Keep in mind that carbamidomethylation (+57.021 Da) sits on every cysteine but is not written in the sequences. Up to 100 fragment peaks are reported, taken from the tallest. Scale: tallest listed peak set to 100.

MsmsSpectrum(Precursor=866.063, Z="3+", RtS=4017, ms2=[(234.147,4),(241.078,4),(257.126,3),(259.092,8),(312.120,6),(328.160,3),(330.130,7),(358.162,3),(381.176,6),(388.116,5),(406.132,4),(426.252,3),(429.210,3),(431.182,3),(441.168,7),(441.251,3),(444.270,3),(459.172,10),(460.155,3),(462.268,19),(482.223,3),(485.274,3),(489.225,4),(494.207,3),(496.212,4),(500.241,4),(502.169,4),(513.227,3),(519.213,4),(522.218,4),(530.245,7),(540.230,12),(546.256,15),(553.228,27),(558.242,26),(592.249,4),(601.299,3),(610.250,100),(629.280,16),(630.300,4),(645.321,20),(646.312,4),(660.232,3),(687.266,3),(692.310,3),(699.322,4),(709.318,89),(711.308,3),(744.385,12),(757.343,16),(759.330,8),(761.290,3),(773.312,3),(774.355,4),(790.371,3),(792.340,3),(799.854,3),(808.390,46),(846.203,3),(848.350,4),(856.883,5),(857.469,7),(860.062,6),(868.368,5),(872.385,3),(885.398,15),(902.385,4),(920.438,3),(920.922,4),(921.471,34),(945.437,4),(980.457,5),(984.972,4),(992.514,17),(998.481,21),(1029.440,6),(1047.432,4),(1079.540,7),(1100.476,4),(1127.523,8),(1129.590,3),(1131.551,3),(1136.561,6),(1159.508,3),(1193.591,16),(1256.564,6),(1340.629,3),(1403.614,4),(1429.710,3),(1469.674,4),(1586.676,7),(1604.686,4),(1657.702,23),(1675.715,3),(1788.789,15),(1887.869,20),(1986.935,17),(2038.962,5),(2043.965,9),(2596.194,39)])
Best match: EAEEVAQQIEEM(ox)GGSALVVGGDM(ox)SK
P(correct): 0.98
Close rivals: none close
Matched intensity: 82% | Bonds covered: 21 of 24 | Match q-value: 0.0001 | Residues the ladder does not order: E1-E3, S24-K25
Peak annotations:
y2: 234.147
internal-QQ: 257.126
internal-EE: 259.092
b3-H2O: 312.120
internal-AQQ: 328.160
b3: 330.130
internal-EEV: 358.162
y3: 381.176
internal-EEM(ox)-H2O: 388.116
internal-EEM(ox): 406.132
a4: 431.182
b4-H2O: 441.168
b4: 459.172
y4: 496.212
internal-IEEM(ox): 519.213
a5: 530.245
b5-H2O: 540.230
y6-CH4SO: 546.256
y5: 553.228
b5: 558.242
y6-H2O: 592.249
y6: 610.250
b6: 629.280
y7-CH4SO: 645.321
y7: 709.318
y8-CH4SO: 744.385
b7: 757.343
y8-H2O: 790.371
y16^2+: 799.854
y8: 808.390
y9-CH4SO: 857.469
precursor-H2O^3+: 860.062
b8-NH3: 868.368
b8: 885.398
y18^2+: 920.438
y9: 921.471
b9-H2O: 980.457
y10: 992.514
b9: 998.481
y11: 1079.540
b10: 1127.523
y13-CH4SO: 1129.590
y12: 1136.561
y13: 1193.591
b11: 1256.564
y14: 1340.629
b12: 1403.614
y15: 1469.674
b15-H2O: 1586.676
b15: 1604.686
b16-H2O: 1657.702
b16: 1675.715
b17: 1788.789
b18: 1887.869
b19: 1986.935
y20: 2038.962
b20: 2043.965
precursor: 2596.194

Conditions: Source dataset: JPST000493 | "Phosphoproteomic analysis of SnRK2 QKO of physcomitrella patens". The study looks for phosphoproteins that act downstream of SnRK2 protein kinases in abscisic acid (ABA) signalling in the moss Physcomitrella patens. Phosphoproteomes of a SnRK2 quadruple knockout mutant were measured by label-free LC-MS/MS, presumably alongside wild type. Recorded for this sample: organism: Physcomitrella patens. For digestion, trypsin was used. Instrument | TripleTOF 5600.